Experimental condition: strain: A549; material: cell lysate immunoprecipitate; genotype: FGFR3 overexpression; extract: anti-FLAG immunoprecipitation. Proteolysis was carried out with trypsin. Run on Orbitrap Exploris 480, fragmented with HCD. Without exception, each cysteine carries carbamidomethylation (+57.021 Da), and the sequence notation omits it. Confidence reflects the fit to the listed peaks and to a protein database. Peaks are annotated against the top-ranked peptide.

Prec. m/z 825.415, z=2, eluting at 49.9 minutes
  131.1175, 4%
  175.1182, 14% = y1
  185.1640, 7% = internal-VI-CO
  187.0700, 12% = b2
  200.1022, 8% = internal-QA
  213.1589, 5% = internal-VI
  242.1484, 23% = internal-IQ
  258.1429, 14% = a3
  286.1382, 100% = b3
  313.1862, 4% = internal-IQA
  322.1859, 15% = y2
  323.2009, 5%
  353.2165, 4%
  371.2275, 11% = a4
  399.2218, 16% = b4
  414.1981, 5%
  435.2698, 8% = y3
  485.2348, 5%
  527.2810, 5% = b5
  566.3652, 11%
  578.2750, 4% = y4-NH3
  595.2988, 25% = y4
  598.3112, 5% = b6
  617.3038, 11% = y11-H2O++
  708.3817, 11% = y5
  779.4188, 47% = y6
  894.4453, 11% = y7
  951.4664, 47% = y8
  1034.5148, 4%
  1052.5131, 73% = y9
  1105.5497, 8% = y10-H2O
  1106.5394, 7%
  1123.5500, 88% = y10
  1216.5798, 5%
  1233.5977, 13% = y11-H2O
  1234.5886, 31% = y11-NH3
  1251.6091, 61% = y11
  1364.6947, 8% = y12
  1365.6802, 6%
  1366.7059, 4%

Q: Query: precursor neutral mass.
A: Subtract 1.00728 from the m/z and multiply the result by 2: 1648.815 Da.

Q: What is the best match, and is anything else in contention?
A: ADVIQATGDAICIFR
Confidence: very high, 99%